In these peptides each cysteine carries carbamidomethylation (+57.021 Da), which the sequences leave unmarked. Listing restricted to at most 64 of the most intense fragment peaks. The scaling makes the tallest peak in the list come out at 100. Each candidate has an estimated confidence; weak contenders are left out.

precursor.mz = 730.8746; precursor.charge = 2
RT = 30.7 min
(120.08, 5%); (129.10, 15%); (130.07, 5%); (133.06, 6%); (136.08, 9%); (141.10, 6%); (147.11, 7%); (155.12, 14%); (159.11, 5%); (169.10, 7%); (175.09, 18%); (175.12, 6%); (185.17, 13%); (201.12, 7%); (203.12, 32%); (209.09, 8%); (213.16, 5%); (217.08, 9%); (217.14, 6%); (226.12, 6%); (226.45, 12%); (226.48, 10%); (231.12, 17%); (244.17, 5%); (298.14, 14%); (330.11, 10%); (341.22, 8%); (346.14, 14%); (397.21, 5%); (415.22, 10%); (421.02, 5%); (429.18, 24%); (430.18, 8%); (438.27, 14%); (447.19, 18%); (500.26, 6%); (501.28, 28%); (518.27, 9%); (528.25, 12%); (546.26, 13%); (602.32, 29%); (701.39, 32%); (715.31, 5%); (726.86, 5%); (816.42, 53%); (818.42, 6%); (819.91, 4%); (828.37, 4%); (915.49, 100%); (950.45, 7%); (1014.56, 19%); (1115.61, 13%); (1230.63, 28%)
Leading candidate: VMDTVVDVTPTQR
Est. probability: 99%
Chemical formula: C61H105N17O22S
Precursor mass error: +0.4 ppm
Neutral mass: 1459.735 Da
Peaks accounted for: y1 at 175.12; int. TV at 201.12; a2 at 203.12; int. DT at 217.08; b2 at 231.12; b3 at 346.14; int. DTVV at 415.22; b4-H2O at 429.18; b4 at 447.19; y4 at 501.28; a5 at 518.27; b5-H2O at 528.25; b5 at 546.26; y5 at 602.32; y6 at 701.39; y7 at 816.42; y8 at 915.49; y9 at 1014.56; y10 at 1115.61; y11 at 1230.63

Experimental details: The sample: organism: Mycobacterium smegmatis; material: cell lysate immunoprecipitate; treatment: anti-FLAG pull-down; time: 12 h growth. enzyme=trypsin. How were the spectra acquired? On orbitrap, using HCD.